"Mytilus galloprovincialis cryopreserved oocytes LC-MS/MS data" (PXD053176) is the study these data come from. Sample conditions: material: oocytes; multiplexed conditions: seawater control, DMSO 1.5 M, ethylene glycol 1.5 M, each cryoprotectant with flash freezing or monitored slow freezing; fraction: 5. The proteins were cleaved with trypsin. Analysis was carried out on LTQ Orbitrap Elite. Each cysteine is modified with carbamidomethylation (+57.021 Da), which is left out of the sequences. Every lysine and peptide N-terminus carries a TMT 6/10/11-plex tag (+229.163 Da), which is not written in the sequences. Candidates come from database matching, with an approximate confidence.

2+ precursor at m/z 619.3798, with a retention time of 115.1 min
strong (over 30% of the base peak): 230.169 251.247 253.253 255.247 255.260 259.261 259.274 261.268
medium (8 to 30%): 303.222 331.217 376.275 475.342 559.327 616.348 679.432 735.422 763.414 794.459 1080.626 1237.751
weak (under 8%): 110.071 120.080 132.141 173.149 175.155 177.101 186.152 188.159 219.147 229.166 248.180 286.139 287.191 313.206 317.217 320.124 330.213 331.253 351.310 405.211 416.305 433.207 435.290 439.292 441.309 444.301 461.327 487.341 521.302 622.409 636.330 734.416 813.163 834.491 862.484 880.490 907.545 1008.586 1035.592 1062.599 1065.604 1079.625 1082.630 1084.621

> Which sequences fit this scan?
* TLDGFVK: very high

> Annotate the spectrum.
- y1, 376.275
- y2, 475.342
- y3, 622.409
- y4, 679.432
- y5, 794.459
- y6, 907.545
- b1, 331.217
- b2, 444.301
- b3, 559.327
- b4, 616.348
- b5, 763.414
- b6, 862.484
- a1, 303.222
- a2, 416.305
- a5, 735.422
- a6, 834.491
- p, 1237.751
- internal LDG, 286.139
- internal DGF, 320.124
- internal LDGF, 433.207
- imm(F), 120.080
- tag ion, 230.169